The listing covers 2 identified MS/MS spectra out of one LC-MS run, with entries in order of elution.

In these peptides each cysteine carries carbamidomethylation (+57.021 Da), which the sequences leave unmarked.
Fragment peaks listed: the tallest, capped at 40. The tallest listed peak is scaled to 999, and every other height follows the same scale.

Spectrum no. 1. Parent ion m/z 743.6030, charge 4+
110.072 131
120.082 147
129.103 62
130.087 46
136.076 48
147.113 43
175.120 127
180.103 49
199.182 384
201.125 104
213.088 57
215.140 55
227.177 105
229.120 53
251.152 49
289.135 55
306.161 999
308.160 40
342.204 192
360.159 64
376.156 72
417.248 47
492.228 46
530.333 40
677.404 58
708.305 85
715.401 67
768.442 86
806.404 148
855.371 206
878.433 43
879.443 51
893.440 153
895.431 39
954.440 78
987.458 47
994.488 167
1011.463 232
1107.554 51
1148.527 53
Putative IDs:
  ILDLM(+15.99)NGGDLHYHLSQHGVFSEADMR, 90%
Mods: oxidation on M5; Share of listed intensity explained: 69%; Bond coverage: 10 of 25; From protein: Beta-adrenergic receptor kinase 1 (GRK2, P25098); Protein positions: 270-295
Identified fragments:
  110.072 H immonium
  120.082 F immonium
  136.076 Y immonium
  175.120 y1
  199.182 a2
  201.125 int LS
  227.177 b2
  229.120 int LD
  251.152 int LH
  289.135 y2-NH3
  306.161 y2
  342.204 b3
  376.156 int DLM(+15.99)
  492.228 y4
  708.305 y6
  855.371 y7
  954.440 y8
  1011.463 y9
  1148.527 y10

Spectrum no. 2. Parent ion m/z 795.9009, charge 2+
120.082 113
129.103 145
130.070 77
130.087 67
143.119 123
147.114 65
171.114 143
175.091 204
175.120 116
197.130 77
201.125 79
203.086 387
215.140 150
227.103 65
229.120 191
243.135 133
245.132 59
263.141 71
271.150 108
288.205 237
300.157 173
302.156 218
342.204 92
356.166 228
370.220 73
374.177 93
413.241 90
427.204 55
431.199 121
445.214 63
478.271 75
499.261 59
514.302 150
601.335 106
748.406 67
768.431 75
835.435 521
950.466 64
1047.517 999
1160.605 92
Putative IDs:
  MAVELPDSFSPELR, 99%
Mods: none; Share of listed intensity explained: 77%; Bond coverage: 11 of 13; From protein: Beta-adrenergic receptor kinase 1 (GRK2, P25098); Protein positions: 409-422
Identified fragments:
  120.082 F immonium
  143.119 int AV-CO
  171.114 int AV
  175.091 a2
  175.120 y1
  201.125 int VE-CO
  203.086 b2
  215.140 int EL-CO
  227.103 int PE
  229.120 int VE
  243.135 int EL
  288.205 y2
  300.157 int AVE
  302.156 b3
  342.204 int VEL
  413.241 int AVEL
  431.199 b4
  514.302 y4
  601.335 y5
  748.406 y6
  835.435 y7
  950.466 y8
  1047.517 y9
  1160.605 y10

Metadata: The specimen is from Homo sapiens. Fragmentation method: HCD.